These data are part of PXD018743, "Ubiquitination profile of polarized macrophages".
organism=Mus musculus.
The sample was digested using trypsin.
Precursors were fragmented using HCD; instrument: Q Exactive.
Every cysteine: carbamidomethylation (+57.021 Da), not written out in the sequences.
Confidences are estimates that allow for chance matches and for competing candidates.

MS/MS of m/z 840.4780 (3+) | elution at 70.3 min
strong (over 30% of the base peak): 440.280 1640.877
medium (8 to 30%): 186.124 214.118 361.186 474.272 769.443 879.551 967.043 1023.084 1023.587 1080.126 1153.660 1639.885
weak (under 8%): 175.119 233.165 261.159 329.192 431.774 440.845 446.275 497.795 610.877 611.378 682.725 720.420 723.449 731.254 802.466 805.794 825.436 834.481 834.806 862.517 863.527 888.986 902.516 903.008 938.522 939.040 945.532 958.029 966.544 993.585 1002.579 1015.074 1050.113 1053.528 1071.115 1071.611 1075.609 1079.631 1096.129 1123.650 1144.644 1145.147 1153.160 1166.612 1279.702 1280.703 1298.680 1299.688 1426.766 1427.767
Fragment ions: 175.119 (y1); 329.192 (y3); 879.551 (y8); 440.280 (y8²⁺); 497.795 (y9²⁺); 610.877 (y11²⁺); 902.516 (y16²⁺); 966.544 (y18²⁺); 1023.084 (y19²⁺); 1079.631 (y20²⁺); 1153.160 (y21²⁺); 214.118 (b2); 361.186 (b3); 474.272 (b4); 1298.680 (b12); 1639.885 (b15); 862.517 (y8-NH3); 958.029 (y18-NH3²⁺); 1071.115 (y20-NH3²⁺); 1144.644 (y21-NH3²⁺); 186.124 (a2); 446.275 (a4); 233.165 (int(FI-CO)); 261.159 (int(FI)); 611.378 (y11²⁺ iso1); 863.527 (y8-NH3 iso1); 967.043 (y18²⁺ iso1); 1023.587 (y19²⁺ iso1); 1071.611 (y20-NH3²⁺ iso1); 1080.126 (y20²⁺ iso1); 1145.147 (y21-NH3²⁺ iso1); 1153.660 (y21²⁺ iso1); 1299.688 (b12 iso1); 1640.877 (b15 iso1)
Top hit: NVFIIGATNRPDIIDPAILRPGR isolated at M+1
How sure: low
Also possible: NVFIIGATN[Deamidated]RPDIIDPAILRPGR (very low)
Deamidation and a 13C precursor both add about 1 Da.
Observed mass: 2518.412 Da (M+1 peak)